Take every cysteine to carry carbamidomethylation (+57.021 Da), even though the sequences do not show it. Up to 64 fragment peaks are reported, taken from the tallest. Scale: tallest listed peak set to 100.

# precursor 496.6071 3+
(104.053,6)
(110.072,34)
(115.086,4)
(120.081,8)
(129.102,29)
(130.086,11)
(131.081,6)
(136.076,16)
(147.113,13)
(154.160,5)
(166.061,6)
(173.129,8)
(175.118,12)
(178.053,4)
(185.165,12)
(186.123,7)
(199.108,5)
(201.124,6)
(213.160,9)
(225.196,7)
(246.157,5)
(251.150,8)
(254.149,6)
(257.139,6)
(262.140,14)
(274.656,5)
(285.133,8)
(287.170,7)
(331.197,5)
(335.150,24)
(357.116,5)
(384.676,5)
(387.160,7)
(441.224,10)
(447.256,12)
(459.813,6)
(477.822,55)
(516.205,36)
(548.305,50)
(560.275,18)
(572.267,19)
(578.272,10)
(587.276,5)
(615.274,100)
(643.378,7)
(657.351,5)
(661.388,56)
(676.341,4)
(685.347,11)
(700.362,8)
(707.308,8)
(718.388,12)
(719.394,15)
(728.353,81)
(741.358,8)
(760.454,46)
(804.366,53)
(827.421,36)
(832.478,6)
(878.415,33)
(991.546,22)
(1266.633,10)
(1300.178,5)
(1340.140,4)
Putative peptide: RDDEVIVLTGKDK
Reliability: very high
Modifications: none
Monoisotopic mass: 1486.7991 Da
Matched intensity: 53%
Bond coverage: 9 of 12
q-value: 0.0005
Labelled peaks:
147.113 → y1
262.140 → y2
447.256 → y4
548.305 → y5
274.656 → y5++
661.388 → y6
331.197 → y6++
760.454 → y7
387.160 → b3
516.205 → b4
615.274 → b5
728.353 → b6
827.421 → b7
129.102 → y1-H2O
130.086 → y1-NH3
643.378 → y6-H2O
657.351 → y12-H2O++
587.276 → a5
700.362 → a6
185.165 → int(VI-CO)
186.123 → int(GK)
213.160 → int(VI)
287.170 → int(TGK)

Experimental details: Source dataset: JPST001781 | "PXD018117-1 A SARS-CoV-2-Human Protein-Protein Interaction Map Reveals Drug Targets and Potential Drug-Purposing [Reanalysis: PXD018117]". Tagged SARS-CoV-2 proteins expressed in human cells, affinity purified with interacting host proteins, digested and analysed by LC-MS/MS on a Q Exactive Plus; results processed with MaxQuant. Enzyme used for proteolysis: trypsin. Source instrument: Q Exactive Plus.